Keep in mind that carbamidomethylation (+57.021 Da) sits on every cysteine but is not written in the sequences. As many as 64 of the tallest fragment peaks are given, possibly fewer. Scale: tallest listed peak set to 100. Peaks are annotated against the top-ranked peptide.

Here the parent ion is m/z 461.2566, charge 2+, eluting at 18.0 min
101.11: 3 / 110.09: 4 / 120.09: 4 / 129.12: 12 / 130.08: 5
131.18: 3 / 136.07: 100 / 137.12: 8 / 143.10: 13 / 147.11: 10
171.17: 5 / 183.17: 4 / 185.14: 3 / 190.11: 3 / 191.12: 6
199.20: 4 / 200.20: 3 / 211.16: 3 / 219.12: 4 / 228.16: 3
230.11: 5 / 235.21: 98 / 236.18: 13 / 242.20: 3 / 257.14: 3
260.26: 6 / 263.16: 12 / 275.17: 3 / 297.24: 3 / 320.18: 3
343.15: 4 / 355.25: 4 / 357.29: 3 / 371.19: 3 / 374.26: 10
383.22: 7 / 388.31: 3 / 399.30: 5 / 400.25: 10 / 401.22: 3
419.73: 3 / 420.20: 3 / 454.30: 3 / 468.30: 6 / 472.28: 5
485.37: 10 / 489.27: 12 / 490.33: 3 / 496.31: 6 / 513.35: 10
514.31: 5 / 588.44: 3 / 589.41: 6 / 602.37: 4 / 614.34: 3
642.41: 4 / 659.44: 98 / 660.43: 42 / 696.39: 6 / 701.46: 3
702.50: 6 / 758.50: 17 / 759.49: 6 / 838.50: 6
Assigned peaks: y1 147.11, y2 260.26, y3 374.26, y4 489.27, y5 602.37, y6 659.44, y7 758.50, b2 263.16, b3 320.18, y1-H2O 129.12, y2-H2O 242.20, y3-NH3 357.29, y4-NH3 472.28, y6-NH3 642.41, a2 235.21, y4 M+1 490.33, y6 M+1 660.43, y7 M+1 759.49
Interpretation: YVGIDNLK [99%]
Modifications: none
Elemental formula: C42H68N10O13
Backbone bonds with an ion: 7 of 7
Neutral mass: 920.499 Da

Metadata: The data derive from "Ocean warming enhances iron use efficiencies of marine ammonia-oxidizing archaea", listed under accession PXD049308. The sample material stems from Nitrosopumilus maritimus SCM1. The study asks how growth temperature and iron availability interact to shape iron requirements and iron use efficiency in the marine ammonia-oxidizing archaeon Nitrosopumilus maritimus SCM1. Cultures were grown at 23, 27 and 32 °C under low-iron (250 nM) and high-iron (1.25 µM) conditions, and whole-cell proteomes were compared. Conditions of this sample: strain: SCM1; material: whole cells; medium: trace metal clean medium with 1 mM ammonia. Protein digestion was performed with trypsin. Acquisition was done on Orbitrap Fusion. Fragment masses are of low resolution, good to about 0.5 m/z.